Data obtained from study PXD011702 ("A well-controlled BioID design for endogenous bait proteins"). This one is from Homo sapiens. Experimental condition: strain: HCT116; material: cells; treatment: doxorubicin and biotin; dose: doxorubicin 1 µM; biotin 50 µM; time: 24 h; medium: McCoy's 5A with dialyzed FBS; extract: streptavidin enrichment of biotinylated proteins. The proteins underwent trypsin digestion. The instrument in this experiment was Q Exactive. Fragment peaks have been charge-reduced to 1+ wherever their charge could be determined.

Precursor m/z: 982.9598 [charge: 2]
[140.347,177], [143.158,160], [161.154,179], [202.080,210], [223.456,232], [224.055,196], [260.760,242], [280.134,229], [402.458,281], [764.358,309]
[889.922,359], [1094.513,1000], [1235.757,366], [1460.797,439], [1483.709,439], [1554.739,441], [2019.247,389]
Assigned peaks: 1483.71 y15 | 1554.74 y16
First choice: GAQGPAGPKGEPGQDGEMGPK - 60%
Precursor neutral mass: 1963.905 Da